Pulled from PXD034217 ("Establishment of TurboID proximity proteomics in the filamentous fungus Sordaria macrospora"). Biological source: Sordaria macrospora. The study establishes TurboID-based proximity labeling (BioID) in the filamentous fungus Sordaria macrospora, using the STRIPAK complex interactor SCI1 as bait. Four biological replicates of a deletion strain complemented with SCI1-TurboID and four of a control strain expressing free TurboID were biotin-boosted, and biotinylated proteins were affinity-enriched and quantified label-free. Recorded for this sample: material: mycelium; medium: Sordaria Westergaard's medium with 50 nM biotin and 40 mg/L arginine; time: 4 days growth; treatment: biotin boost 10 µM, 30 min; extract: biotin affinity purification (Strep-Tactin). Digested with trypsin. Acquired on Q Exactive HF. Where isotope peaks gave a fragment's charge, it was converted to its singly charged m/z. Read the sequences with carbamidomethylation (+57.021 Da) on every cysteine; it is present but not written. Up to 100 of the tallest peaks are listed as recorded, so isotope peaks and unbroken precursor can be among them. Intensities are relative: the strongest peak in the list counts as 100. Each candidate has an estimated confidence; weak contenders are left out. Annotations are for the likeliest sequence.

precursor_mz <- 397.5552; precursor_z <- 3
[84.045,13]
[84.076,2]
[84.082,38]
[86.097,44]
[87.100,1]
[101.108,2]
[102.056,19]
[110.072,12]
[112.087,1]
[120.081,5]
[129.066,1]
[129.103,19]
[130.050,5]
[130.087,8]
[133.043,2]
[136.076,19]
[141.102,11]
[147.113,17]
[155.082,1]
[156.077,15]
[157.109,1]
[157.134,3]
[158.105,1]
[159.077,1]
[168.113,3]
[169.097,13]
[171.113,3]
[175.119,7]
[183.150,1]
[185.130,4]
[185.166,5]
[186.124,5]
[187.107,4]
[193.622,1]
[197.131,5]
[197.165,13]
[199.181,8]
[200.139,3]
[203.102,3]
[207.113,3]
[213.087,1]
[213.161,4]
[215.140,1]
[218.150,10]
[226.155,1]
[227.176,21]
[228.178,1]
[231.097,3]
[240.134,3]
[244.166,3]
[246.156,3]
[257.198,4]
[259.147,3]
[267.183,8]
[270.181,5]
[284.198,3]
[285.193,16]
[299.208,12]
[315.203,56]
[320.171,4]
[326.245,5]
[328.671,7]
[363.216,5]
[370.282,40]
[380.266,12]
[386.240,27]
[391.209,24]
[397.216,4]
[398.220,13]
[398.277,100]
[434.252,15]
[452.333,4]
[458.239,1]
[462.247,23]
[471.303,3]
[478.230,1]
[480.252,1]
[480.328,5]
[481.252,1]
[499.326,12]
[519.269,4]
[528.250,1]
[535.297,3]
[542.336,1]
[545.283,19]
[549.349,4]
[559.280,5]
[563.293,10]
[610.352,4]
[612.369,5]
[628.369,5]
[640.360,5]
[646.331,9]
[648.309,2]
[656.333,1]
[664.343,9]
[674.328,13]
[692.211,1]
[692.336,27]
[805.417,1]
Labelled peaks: 147.113 -> y1, 218.150 -> y2, 315.203 -> y3, 158.105 -> y3^2+, 386.240 -> y4, 193.622 -> y4^2+, 499.326 -> y5, 628.369 -> y6, 320.171 -> b2, 391.209 -> b3, 462.247 -> b4, 563.293 -> b5, 692.336 -> b6, 805.417 -> b7, 129.103 -> y1-18, 130.087 -> y1-17, 200.139 -> y2-18, 610.352 -> y6-18, 545.283 -> b5-18, 674.328 -> b6-18, 363.216 -> a3, 434.252 -> a4, 535.297 -> a5, 664.343 -> a6, 141.102 -> internal AP-28, 157.134 -> internal IA-28, 169.097 -> internal AP, 185.130 -> internal IA, 203.102 -> internal TE-28, 213.087 -> internal TE-18, 231.097 -> internal TE, 240.134 -> internal APA, 84.045 -> immonium E-18, 84.082 -> immonium K-17, 86.097 -> immonium L/I, 101.108 -> immonium K, 102.056 -> immonium E, 112.087 -> immonium R-17, 136.076 -> immonium Y, 87.100 -> immonium L/I 13C
Assignment: RYAATEIAPAK, secure, 99%
Mods: none | Error: -1.5 ppm | Share of listed intensity explained: 54% | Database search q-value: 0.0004 | Taxon: Sordaria macrospora | Peptide ends: one end was not made by the enzyme | Stretches of unproven order: R1-Y2